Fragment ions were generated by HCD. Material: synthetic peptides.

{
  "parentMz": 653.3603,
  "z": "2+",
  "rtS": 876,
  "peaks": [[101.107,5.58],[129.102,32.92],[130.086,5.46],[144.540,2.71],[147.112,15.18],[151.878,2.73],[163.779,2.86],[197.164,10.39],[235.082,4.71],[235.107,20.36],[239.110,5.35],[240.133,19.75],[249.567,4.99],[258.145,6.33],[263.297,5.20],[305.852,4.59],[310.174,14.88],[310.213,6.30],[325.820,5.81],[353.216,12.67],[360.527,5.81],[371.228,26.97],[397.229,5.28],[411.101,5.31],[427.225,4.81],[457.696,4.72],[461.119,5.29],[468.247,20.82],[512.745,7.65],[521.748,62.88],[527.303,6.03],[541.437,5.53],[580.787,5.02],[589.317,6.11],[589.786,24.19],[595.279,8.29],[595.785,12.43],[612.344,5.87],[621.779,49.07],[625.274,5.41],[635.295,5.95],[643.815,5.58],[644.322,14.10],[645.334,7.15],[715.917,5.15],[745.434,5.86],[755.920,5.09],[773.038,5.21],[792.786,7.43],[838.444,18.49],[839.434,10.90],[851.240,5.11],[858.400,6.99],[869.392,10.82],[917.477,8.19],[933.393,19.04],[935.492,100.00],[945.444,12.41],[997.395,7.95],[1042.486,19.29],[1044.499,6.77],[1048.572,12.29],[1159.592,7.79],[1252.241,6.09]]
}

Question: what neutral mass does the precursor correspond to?
1304.706 Da, the result of (m/z minus 1.00728) times 2.

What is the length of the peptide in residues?
It contains 11 residues.

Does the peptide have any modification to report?
No, none to report.

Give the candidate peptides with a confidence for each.
KELPPEHQSLK
Estimated confidence: 0.99

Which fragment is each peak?
m/z 147.11: y1 +K
m/z 612.34: y5
m/z 838.44: y7 +PE
m/z 935.49: y8 +P
m/z 468.25: y8(2+)
m/z 1048.57: y9 +L
m/z 589.32: y10(2+) +E
m/z 258.15: b2 +KE
m/z 371.23: b3 +L
m/z 1159.59: b10
m/z 129.10: y1-18
m/z 130.09: y1-17
m/z 917.48: y8-18
m/z 240.13: b2-18
m/z 353.22: b3-18
m/z 101.11: a1